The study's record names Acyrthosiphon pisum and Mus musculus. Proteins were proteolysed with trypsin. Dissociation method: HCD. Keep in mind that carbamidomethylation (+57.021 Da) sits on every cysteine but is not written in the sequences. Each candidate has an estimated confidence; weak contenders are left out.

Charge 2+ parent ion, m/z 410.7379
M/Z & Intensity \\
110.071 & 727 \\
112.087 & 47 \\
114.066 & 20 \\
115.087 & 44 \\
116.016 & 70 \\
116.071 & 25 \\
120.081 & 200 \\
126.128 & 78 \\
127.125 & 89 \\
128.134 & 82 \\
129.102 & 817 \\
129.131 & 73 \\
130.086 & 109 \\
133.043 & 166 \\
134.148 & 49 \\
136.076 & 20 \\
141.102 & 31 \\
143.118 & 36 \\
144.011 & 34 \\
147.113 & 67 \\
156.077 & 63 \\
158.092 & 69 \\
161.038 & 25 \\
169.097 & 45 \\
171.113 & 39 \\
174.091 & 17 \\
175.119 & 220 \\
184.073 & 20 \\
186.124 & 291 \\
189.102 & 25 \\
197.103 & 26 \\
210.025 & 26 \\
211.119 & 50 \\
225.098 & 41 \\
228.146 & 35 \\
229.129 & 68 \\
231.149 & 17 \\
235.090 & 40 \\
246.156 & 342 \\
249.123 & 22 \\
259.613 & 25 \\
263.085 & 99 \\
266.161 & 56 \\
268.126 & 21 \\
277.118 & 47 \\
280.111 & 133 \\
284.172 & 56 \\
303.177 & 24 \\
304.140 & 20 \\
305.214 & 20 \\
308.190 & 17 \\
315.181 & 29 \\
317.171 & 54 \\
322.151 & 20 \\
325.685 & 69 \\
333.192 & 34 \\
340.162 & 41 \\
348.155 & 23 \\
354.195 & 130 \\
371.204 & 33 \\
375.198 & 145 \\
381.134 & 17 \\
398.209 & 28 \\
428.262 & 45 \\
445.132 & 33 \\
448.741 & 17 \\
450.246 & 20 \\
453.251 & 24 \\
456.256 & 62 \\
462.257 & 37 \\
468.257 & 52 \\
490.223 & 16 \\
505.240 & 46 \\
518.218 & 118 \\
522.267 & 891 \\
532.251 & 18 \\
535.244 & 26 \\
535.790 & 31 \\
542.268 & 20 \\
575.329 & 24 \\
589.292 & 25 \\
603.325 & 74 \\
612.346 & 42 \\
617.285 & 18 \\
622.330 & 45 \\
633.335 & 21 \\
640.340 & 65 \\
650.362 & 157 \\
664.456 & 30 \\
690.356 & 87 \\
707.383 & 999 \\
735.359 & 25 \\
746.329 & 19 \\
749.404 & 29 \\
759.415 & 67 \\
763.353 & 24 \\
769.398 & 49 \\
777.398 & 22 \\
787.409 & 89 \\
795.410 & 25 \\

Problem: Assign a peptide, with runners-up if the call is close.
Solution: IGKFEAR [99%]

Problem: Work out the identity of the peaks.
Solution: 112.087 imm R-NH3 | 120.081 imm F | 143.118 a2 | 158.092 y1-NH3 | 171.113 b2 | 175.119 y1 | 186.124 internal-GK | 228.146 y2-H2O | 229.129 y2-NH3 | 246.156 y2 | 249.123 internal-FE-CO | 277.118 internal-FE | 317.171 y5-NH3^2 | 325.685 y5^2 | 333.192 internal-GKF | 348.155 internal-FEA | 354.195 y6^2 | 375.198 y3 | 428.262 b4-H2O | 505.240 y4-NH3 | 522.267 y4 | 633.335 y5-NH3 | 650.362 y5 | 690.356 y6-NH3 | 707.383 y6
Probably mixed in: CFARVEPSHK, 3+, precursor 410.87. Ions: 147.113 y1 | 284.172 y2 | 371.204 y3 | 468.257 y4 | 535.244 b4 | 763.353 b6